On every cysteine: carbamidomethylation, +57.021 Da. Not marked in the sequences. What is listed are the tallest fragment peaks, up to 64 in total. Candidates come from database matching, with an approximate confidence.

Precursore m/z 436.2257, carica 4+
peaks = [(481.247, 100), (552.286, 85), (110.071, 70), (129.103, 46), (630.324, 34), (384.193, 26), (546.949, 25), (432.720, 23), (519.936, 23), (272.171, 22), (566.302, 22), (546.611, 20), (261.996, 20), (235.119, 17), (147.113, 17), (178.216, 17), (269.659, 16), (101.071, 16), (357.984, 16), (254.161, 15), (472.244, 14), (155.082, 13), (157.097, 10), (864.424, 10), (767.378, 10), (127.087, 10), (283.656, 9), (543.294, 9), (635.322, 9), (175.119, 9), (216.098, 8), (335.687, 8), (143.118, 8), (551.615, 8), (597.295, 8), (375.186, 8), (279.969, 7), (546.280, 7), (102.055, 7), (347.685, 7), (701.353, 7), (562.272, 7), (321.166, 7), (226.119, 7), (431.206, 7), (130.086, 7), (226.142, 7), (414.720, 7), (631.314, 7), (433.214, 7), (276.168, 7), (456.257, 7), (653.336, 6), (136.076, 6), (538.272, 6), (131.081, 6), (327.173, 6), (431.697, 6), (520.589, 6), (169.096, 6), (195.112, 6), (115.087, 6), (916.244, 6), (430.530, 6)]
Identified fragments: y1 +R (175.12); y2 +P (272.17); y4 +PS (456.26); y5 +S (543.29); y6 +S (630.32); y7 +H (767.38); y7 2+ (384.19); y8 +P (864.42); y8 2+ (432.72); y9 2+ +P (481.25); y9 3+ (321.17); y13 2+ (701.35); y14 3+ +R (519.94); y15 3+ +P (552.29); b5 (566.30); b5 2+ (283.66); b6 +S (653.34); b6 2+ (327.17); y2-H2O (254.16); y7-H2O 2+ (375.19); y9-H2O 2+ (472.24); b6-H2O (635.32); a2 (157.10); PP internal (195.11); QS internal (216.10); PQ internal (226.12); PH internal (235.12); Q immonium (101.07); H immonium (110.07); y8 2+ isotope (433.21)
Hits:
  SPRPQSQPPHSSPSPR, probability 99%
PTMs: none
Calculated mass: 1740.8656 Da
Precursor mass error: +4.7 ppm
Share of listed intensity explained: 62%
Measured neutral mass: 1740.874 Da
Peptide ends: one end was not made by the enzyme
Residues the ladder does not order: P4-Q5, P13-S14

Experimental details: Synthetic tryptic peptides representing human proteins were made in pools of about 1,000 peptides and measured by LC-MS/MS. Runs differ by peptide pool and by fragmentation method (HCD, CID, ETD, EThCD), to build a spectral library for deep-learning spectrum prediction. Sample details: run type: standard; material: synthetic tryptic peptide pool. Mass spectrometer Orbitrap Fusion ETD, fragmentation HCD. No biological sample was used; the peptides were synthesised.